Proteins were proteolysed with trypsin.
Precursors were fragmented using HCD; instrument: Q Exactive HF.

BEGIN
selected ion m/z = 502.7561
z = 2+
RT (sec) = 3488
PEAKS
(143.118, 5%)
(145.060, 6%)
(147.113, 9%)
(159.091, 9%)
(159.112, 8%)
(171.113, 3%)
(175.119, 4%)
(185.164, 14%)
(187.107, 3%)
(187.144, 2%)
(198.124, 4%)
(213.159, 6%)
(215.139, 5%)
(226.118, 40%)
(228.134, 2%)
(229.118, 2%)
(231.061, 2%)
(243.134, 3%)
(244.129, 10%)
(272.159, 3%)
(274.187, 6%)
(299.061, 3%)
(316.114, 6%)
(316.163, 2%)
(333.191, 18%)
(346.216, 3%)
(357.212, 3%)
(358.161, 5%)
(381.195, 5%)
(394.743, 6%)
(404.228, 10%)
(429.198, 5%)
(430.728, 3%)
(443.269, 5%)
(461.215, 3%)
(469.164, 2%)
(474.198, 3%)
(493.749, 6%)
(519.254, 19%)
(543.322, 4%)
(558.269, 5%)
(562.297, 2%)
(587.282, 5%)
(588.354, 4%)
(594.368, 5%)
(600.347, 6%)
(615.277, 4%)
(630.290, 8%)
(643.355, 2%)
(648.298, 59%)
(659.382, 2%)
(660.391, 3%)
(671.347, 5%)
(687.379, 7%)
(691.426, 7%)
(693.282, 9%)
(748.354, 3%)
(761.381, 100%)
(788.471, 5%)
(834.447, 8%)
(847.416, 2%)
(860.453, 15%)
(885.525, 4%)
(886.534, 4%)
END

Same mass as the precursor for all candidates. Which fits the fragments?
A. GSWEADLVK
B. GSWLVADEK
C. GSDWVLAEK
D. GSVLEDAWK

Answer: D
Matched ions (b and y): 4 for A, 4 for B, 4 for C and 12 for D.

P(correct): 99%
Assignments: y1 at 147.113, y2 at 333.191, y3 at 404.228, y4 at 519.254, y5 at 648.298, y6 at 761.381, y6^2 at 381.195, y7 at 860.453, y7^2 at 430.728, b2 at 145.060, b3 at 244.129, b4 at 357.212, y2-NH3 at 316.163, y5-H2O at 630.290, b3-H2O at 226.118, precursor-H2O^2 at 493.749, int. SV-CO at 159.112, int. VL-CO at 185.164, int. SV at 187.107, int. VL at 213.159, int. LE-CO at 215.139, int. LE at 243.134, int. EDA at 316.114, int. LED at 358.161, int. LEDA at 429.198, imm W at 159.091